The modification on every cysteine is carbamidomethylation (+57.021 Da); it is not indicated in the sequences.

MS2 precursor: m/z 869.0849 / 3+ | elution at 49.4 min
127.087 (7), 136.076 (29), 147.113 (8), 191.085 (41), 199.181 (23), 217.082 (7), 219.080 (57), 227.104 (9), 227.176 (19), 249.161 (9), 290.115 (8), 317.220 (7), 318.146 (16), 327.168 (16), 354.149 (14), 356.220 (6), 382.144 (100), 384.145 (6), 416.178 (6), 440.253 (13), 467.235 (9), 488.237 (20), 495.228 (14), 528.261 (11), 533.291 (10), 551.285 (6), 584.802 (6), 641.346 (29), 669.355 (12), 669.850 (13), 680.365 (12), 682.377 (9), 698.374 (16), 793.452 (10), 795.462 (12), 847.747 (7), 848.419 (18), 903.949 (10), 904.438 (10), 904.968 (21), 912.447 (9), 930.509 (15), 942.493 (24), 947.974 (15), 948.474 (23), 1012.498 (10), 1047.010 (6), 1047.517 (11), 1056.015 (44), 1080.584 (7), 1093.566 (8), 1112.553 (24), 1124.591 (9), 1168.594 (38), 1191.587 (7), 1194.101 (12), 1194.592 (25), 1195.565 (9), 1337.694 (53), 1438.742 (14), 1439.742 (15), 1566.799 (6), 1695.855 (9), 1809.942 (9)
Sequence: M(+15.99)AYISEAQEQTPFYHLFSEAVK [0.99]
Mass error: +4.7 ppm
Backbone bonds with an ion: 17 of 21
Protein match: Ecto-ADP-ribosyltransferase 3 (ART3, Q13508)
Location: 99-120
Order not fixed by the main ion series: M1-A2, P12-F13, S18-E19, A20-V21
Assignments:
147.113  y1 +K
317.220  y3 +AV
533.291  y5 +SE
680.365  y6 +F
793.452  y7 +L
930.509  y8 +H
1093.566  y9 +Y
1337.694  y11 +PF
669.355  y11²⁺
1438.742  y12 +T
1566.799  y13 +Q
1695.855  y14 +E
848.419  y14²⁺
912.447  y15²⁺ +Q
947.974  y16²⁺ +A
1012.498  y17²⁺ +E
1056.015  y18²⁺ +S
1112.553  y19²⁺ +I
1194.101  y20²⁺ +Y
219.080  b2 +M(+15.99)A
382.144  b3 +Y
495.228  b4 +I
903.949  y15-NH3²⁺
1047.010  y18-H2O²⁺
318.146  b3-CH4SO
191.085  a2
354.149  a3
467.235  a4
847.747  precursor-CH4SO³⁺
217.082  internal-SE
327.168  internal-QTP
416.178  internal-SEAQ
136.076  immonium Y
948.474  y16²⁺ isotope
1047.517  y18-H2O²⁺ isotope
1439.742  y12 isotope

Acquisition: The biological source of the sample is Homo sapiens. The peptide ions were fragmented by HCD.